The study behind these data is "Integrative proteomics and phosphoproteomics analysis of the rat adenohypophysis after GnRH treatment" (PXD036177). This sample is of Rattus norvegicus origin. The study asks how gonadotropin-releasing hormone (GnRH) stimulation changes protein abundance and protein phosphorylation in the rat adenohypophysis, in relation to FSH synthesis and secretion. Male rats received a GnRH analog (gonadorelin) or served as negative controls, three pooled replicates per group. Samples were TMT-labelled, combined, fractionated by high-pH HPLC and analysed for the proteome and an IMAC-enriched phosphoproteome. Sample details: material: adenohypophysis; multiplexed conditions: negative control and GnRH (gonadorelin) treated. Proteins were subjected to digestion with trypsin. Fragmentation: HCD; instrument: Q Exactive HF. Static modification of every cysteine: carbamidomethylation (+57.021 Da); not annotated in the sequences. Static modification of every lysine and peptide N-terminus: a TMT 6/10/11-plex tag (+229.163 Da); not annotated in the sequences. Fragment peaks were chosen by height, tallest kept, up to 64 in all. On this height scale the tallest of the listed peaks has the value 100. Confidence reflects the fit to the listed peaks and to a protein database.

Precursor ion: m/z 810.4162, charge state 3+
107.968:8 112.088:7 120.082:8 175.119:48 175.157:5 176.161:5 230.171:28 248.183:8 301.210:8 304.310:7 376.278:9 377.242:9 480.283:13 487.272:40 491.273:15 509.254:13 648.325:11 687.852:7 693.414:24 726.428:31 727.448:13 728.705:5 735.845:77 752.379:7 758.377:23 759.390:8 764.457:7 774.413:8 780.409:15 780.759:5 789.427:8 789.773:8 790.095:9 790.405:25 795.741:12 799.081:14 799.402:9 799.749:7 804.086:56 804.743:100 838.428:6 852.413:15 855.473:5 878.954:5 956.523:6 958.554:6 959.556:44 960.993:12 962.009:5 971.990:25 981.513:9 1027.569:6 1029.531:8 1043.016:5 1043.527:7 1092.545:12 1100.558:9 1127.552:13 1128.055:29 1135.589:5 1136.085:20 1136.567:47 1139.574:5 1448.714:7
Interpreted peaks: y1 = 175.119; y7 = 726.428; y8 = 855.473; y9 = 956.523; y10 = 1027.569; y13 = 1448.714; y15^2 = 971.990; y15^3 = 648.325; b1 = 301.210; b3 = 487.272; b5^2 = 491.273; b11^2 = 852.413; b15^2 = 1043.016; b16^2 = 1092.545; b17^2 = 1128.055; precursor-NH3^3 = 804.743; R-NH3 immonium = 112.088; F immonium = 120.082; intact tag = 230.171
Candidate sequences:
- AADKDNCFATEGPNLVAR, carrying a sodium ion in place of a proton (+21.982 Da) at an undetermined site (0.90)
Measured neutral mass: 2428.227 Da